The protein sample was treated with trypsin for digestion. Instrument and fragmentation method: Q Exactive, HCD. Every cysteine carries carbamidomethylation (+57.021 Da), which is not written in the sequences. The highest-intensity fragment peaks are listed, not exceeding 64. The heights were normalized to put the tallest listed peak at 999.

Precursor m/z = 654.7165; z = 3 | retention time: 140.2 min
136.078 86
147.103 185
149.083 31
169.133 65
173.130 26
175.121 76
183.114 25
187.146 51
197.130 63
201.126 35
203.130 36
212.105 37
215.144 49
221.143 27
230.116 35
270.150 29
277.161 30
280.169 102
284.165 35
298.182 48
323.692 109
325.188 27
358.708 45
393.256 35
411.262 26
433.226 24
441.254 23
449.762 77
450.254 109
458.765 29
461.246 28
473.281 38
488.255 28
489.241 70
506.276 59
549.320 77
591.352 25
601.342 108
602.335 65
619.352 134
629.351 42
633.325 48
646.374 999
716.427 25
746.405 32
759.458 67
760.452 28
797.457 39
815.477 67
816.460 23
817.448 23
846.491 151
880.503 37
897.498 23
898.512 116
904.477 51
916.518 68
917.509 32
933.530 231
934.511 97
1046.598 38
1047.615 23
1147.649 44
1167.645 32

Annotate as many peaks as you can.
175.121: y1+ +R | 450.254: y3+ +FQ | 549.320: y4+ +V | 646.374: y5+ +P | 323.692: y5++ | 759.458: y6+ +I | 846.491: y7+ +S | 933.530: y8+ +S | 1046.598: y9+ +L | 1147.649: y10+ +T | 230.116: b2+ +QT | 619.352: b5+ +LYL | 815.477: b7+ +PV | 916.518: b8+ +T | 433.226: y3-NH3+ | 629.351: y5-NH3+ | 212.105: b2-H2O+ | 325.188: b3-H2O+ | 488.255: b4-H2O+ | 489.241: b4-NH3+ | 601.342: b5-H2O+ | 797.457: b7-H2O+ | 898.512: b8-H2O+ | 169.133: int. PV-CO | 173.130: int. VT-CO | 183.114: int. VT-H2O | 197.130: int. PV | 201.126: int. VT | 280.169: int. PVT-H2O | 298.182: int. PVT | 411.262: int. LPVT | 473.281: int. YLPV | 136.078: Y immonium

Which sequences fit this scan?
QTLYLPVTLSSIPVFQR (99%)

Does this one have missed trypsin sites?
No site was missed.

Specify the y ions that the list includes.
y1, y3, y4, y5, y6, y7, y8, y9 and y10.